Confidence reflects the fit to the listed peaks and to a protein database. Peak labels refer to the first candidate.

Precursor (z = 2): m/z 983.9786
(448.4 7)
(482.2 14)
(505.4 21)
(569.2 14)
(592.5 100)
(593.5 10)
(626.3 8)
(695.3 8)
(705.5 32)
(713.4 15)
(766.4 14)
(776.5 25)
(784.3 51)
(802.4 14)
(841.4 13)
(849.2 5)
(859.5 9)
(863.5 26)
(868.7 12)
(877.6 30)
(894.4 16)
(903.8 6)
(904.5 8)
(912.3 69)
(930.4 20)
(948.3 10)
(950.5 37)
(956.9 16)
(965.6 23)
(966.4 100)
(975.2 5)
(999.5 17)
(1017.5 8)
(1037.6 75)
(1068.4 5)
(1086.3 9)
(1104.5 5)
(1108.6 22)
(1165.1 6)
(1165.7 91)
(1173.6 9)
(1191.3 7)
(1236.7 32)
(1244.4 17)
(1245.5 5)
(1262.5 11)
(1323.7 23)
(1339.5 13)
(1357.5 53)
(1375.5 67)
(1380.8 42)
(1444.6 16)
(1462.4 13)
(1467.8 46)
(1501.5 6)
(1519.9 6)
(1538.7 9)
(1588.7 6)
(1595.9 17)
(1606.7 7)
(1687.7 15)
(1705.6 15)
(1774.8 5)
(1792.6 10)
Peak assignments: 448.4 [y4], 505.4 [y5 +G], 592.5 [y6 +S], 705.5 [y7 +I], 776.5 [y8 +A], 863.5 [y9 +S], 950.5 [y10 +S], 1037.6 [y11 +S], 1108.6 [y12 +A], 1165.7 [y13 +G], 1236.7 [y14 +A], 1323.7 [y15 +S], 1380.8 [y16 +G], 1467.8 [y17 +S], 1538.7 [y18 +A], 1595.9 [y19 +G], 849.2 [y20^2+ +T], 877.6 [y21^2+ +G], 802.4 [b11], 859.5 [b12 +G], 930.4 [b13 +A], 1017.5 [b14 +S], 1104.5 [b15 +S], 1519.9 [b20], 1606.7 [b21 +S], 868.7 [y21-H2O^2+], 482.2 [b7-H2O], 569.2 [b8-H2O], 626.3 [b9-H2O], 713.4 [b10-H2O], 784.3 [b11-H2O], 841.4 [b12-H2O], 999.5 [b14-H2O], 1173.6 [b16-H2O], 1588.7 [b21-H2O], 1774.8 [b23-H2O], 975.2 [parent-H2O^2+], 593.5 [y6 M+1]
First choice: AAAGTGASGSAGASSSAISGSVSR (prob. 0.99)
PTMs: none
Chemical formula: C76H131N27O34
Mass error: +3.8 ppm
Matched intensity: 62%
Backbone bonds with an ion: 19 of 23
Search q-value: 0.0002
Protein: Spider silk-constituting element SpiCE-NMi1 (SpiCE-NMi1, A0A8X6WI55)
Residues: 606-629
Organism: Trichonephila clavipes
Observed mass: 1965.943 Da

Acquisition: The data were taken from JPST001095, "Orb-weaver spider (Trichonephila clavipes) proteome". Organism(s): Trichonephila clavipes. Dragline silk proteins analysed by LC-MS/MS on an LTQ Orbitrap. Conditions of this sample: material: dragline silk. enzyme=trypsin. Note that the instrument was LTQ Orbitrap. Fragment m/z values are accurate only to about 0.5.